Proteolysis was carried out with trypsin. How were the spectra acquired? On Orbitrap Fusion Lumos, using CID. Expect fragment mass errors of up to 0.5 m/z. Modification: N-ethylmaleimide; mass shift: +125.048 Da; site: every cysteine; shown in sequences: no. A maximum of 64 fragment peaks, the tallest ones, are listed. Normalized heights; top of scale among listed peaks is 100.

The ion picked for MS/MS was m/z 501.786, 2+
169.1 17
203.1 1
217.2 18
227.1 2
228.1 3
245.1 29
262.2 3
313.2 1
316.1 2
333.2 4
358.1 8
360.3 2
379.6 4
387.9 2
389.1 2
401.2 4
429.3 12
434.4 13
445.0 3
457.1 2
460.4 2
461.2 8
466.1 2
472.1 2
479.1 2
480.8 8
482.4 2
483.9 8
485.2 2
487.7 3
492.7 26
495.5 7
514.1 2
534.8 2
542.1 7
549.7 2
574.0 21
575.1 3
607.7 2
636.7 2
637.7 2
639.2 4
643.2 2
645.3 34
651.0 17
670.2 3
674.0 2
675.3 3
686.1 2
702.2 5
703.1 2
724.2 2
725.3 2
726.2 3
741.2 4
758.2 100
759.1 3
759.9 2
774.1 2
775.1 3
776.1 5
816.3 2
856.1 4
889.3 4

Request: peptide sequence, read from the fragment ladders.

The precursor at m/z 501.786, charge 2+, has a neutral mass of 1001.557 Da.

y series, C-terminal residue first, counted from water plus a proton (19.018):
y2 262.2: +243.2 = a gap that may be D + K/Q, or E + N, or G + W, or R + S (this step gives no order)
y3 333.2: +71.0 = A
y4 461.2: +128.0 = K/Q
y5 574.0: +112.8 = L/I
y6 645.3: +71.3 = A
y7 758.2: +112.9 = L/I
y8 889.3: +131.1 = M
Last y ion to whole peptide (MH+): 113.3 = L/I

b series, N-terminal residue first, counted from a proton (1.007):
b2 245.1: +244.1 = a gap that may be D + E, or F + P, or L/I + M, or M(+15.99) + P (this step gives no order)
b3 358.1: +113.0 = L/I
b4 429.3: +71.2 = A
b5 542.1: +112.8 = L/I
b6 670.2: +128.1 = K/Q
From the end of the b ladder to the whole peptide (MH+, less water): 314.4 = a gap that may be K/Q + W (this step gives no order)

These singly charged ions give only part of the sequence: LMLAL(K/Q)A{243.2}. L is written for L/I.

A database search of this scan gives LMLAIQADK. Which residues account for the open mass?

DK weighs 243.122, for the gap of 243.2.
Its calculated mass is 1001.558 Da, and the precursor gives 1001.557.

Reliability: 99%
Identified fragments: 217.2 a2; 245.1 b2; 262.2 y2; 333.2 y3; 358.1 b3; 379.6 y7++; 401.2 a4; 429.3 b4; 445.0 y8++; 461.2 y4; 492.7 precursor-H2O++; 542.1 b5; 574.0 y5; 575.1 y5 isotope; 645.3 y6; 670.2 b6; 724.2 b7-NH3; 758.2 y7; 759.1 y7 isotope; 889.3 y8